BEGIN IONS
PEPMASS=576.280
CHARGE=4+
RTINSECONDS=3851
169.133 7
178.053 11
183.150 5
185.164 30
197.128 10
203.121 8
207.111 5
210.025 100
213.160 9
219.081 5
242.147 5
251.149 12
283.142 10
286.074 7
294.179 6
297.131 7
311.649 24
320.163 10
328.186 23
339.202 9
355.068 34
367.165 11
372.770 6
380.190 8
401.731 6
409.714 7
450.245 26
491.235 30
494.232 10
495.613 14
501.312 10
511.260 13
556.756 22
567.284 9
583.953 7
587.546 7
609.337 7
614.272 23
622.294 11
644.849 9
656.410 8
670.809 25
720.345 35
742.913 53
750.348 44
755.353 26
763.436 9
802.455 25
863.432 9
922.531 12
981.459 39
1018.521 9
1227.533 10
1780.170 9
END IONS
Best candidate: LHENQQIVIDMPEHNVEEK (90%)
Molecular formula: C98H156N28O34S
Monoisotopic mass: 2301.1059 Da
Explained intensity: 41%
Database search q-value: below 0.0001
Protein match: CTP synthase (ctps-1, A0A8S4QD99)
Order not fixed by the main ion series: L1-H2, P12-E13, H14-K19
Labelled peaks:
- 251.149: b2
- 311.649: b5++
- 328.186: VID internal
- 367.165: b6-NH3++
- 380.190: b3
- 491.235: y8++
- 494.232: b4
- 556.756: y9++
- 614.272: y10++
- 622.294: b5
- 670.809: y11++
- 720.345: y12++
- 750.348: b6
- 755.353: y6
- 863.432: b7
- 981.459: y8
- 1227.533: y10

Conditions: The sample comes from Caenorhabditis elegans. Sample conditions: material: whole worms; extract: tryptic digest of worm lysate. The digest was prepared with trypsin. What were the spectra measured on? Q Exactive.